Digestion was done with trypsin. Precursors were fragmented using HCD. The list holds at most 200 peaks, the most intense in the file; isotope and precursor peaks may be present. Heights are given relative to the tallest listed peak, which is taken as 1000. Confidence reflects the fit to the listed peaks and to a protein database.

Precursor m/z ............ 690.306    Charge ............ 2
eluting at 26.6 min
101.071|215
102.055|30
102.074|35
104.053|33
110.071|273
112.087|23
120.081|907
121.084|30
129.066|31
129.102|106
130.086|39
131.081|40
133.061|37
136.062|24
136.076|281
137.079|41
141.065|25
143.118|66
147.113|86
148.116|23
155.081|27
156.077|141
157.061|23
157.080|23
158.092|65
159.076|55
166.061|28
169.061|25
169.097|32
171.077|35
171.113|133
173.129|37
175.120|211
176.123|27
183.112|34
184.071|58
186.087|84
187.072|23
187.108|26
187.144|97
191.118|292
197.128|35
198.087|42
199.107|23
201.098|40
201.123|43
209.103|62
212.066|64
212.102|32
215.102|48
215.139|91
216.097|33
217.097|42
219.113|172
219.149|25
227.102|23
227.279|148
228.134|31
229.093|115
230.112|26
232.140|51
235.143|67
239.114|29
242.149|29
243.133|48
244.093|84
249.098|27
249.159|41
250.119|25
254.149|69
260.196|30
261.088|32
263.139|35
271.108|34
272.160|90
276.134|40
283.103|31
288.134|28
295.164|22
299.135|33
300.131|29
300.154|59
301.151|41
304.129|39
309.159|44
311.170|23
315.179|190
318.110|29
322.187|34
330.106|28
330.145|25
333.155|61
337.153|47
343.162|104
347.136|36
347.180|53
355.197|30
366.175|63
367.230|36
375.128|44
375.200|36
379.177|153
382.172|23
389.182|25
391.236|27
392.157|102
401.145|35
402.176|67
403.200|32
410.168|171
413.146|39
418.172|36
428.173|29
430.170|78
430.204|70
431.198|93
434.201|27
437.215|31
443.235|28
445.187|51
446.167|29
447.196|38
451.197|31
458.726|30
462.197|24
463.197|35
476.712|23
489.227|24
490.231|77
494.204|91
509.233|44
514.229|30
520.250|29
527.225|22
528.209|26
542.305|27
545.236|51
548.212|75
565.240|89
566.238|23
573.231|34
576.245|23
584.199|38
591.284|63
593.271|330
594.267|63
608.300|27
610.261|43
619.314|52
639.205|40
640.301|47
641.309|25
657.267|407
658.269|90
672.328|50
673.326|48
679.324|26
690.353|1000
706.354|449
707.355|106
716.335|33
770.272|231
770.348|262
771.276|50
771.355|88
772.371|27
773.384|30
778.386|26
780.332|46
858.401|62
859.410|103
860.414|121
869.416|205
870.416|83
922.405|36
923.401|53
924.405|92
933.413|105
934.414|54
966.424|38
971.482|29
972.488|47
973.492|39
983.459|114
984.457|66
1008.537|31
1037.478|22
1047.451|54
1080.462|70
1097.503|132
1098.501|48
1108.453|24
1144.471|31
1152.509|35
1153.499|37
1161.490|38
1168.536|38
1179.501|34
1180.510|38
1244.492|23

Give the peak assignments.
120.081 F immonium | 706.354 y6-CH4SO | 657.267 y5 | 593.271 y5-CH4SO | 191.118 a2 | 136.076 Y immonium | 770.348 y6 | 175.120 y1 | 869.416 y7-CH4SO | 315.179 y3-CH4SO | 219.113 b2 | 379.177 y3 | 1097.503 y9-CH4SO | 983.459 y8-CH4SO | 707.355 y6-CH4SO+i | 933.413 y7 | 392.157 int NNY | 494.204 y4 | 658.269 y5+i | 771.355 y6+i | 870.416 y7-CH4SO+i | 430.170 b4-NH3 | 430.204 y4-CH4SO | 984.457 y8-CH4SO+i | 158.092 y1-NH3 | 333.155 b3 | 1047.451 y8 | 934.414 y7+i | 232.140 y2 | 1098.501 y9-CH4SO+i | 610.261 b5 | 137.079 Y immonium+i | 201.098 b2-H2O | 1168.536 y10-CH4SO | 447.196 b4 | 1161.490 y9 | 104.053 M immonium | 1144.471 y9-NH3 | 121.084 F immonium+i | 300.131 int ANN | 176.123 y1+i | 112.087 R-NH3 immonium

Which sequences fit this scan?
FANNYIYDM[Oxidation]GR (99%)

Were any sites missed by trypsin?
None.

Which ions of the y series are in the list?
y1, y2, y3, y4, y5, y6, y7, y8 and y9.

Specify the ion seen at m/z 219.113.
At m/z 219.113: b2, corresponding to the first 2 residues (FA), charge 1+.